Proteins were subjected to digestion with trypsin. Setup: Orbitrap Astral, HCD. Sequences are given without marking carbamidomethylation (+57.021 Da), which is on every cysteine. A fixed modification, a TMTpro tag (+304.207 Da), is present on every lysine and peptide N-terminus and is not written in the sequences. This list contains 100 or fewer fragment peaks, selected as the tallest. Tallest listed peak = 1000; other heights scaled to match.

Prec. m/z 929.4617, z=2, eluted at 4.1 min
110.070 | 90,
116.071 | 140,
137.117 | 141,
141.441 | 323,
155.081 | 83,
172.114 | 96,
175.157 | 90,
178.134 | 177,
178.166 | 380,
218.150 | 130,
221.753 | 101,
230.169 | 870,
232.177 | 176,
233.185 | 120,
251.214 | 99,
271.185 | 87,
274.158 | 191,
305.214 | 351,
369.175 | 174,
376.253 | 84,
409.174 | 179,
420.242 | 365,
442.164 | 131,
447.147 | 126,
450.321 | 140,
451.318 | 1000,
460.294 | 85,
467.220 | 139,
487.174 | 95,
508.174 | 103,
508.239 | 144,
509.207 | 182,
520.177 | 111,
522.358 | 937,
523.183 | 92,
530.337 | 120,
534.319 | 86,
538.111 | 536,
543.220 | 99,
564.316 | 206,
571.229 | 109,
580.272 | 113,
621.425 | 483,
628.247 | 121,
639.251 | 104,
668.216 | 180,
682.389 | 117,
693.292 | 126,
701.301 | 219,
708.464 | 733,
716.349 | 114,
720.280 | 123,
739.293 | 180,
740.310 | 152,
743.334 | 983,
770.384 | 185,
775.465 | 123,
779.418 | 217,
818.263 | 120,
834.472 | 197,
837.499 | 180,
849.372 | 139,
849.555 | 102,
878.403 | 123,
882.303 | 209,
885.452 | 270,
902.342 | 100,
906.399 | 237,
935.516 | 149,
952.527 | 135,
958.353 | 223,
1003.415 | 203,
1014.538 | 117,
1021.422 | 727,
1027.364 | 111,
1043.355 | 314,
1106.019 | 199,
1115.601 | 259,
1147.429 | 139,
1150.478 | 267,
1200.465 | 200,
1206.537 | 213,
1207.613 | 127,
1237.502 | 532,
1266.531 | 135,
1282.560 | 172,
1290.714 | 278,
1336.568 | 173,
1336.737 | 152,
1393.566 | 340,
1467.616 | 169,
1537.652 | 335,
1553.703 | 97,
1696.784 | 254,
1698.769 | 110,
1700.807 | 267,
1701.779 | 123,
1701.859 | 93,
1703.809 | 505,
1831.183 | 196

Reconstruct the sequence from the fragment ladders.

Precursor m/z 929.4617, charge 2+, neutral mass 1856.909 Da.

y fragments, read from the C-terminus, starting with one water and one proton (19.018):
y1 451.318: +432.300 = K(+304.21)
y2 522.358: +71.040 = A
y3 621.425: +99.067 = V
y4 708.464: +87.039 = S
y5 837.499: +129.035 = E
y6 952.527: +115.028 = D
y7 1115.601: +163.074 = Y
Subtracting the last y ion from MH+: 742.32 = a gap that this step does not resolve

Start at 1.007 (a proton) and follow the b series from the N-terminus:
b1 420.242: +419.235 = D with the terminal +304.21
b2 580.272: +160.030 = C(+57.02)
b3 743.334: +163.062 = Y
b4 906.399: +163.065 = Y
b5 1021.422: +115.023 = D
b6 1150.478: +129.056 = E
b7 1237.502: +87.024 = S
b8 1336.568: +99.066 = V
From the final b ion to the whole peptide (MH+ minus water): 503.34 = possibly A + K(+304.21)

Peptide match DCYYDESVAK; calc. mass 1856.911 Da.

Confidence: 0.99
Interpreted peaks: y1 at 451.318 | y2 at 522.358 | y3 at 621.425 | y4 at 708.464 | y5 at 837.499 | y6 at 952.527 | y7 at 1115.601 | b1 at 420.242 | b2 at 580.272 | b3 at 743.334 | b4 at 906.399 | b5 at 1021.422 | b6 at 1150.478 | b7 at 1237.502 | b8 at 1336.568 | b5-18 at 1003.415 | a4 at 878.403 | int YYD at 442.164 | whole tag at 305.214